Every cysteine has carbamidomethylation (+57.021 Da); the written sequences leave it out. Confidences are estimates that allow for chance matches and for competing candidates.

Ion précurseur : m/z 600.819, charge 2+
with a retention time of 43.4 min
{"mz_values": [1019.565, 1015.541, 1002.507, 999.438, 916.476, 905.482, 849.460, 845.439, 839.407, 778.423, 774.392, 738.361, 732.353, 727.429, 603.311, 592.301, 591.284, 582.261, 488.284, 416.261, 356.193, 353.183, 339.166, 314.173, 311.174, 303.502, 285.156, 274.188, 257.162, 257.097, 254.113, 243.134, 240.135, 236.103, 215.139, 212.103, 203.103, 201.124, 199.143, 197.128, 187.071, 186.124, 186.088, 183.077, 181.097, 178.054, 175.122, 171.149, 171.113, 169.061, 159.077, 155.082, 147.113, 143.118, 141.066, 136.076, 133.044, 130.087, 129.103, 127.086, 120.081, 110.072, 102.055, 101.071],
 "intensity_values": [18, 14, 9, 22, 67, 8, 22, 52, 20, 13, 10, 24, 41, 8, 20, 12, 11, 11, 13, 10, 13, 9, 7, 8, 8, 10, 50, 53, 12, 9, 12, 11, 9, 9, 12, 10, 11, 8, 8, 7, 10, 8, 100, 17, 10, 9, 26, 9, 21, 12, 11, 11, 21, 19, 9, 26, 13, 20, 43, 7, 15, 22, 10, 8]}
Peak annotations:
- 186.088: b2
- 916.476: y8
- 274.188: y2
- 845.439: y7
- 285.156: b3
- 732.353: y6
- 175.122: y1
- 171.113: VA internal
- 603.311: y5
- 143.118: VA-CO internal
- 1015.541: y9
- 356.193: b4
- 488.284: y4
- 257.162: a3
- 592.301: prec-NH3++
- 169.061: b2-NH3
- 215.139: LE-CO internal
- 243.134: LE internal
- 102.055: immonium E
- 314.173: ALE internal
- 339.166: b4-NH3
Best match: ANVALEDVDVR (prob. 0.99)
Mods: none; Theoretical neutral mass: 1199.6146 Da; Matched intensity: 50%; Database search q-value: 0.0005

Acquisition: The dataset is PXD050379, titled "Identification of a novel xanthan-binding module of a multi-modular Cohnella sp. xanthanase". The sample is from Cohnella sp. The sample: strain: 56 VKM B-36720; genome: JAZDQE000000000; material: culture supernatant (secretome); extract: in-gel tryptic digest. The peptides result from digestion with trypsin. Fragmentation was carried out by HCD, with Q Exactive HF as the instrument.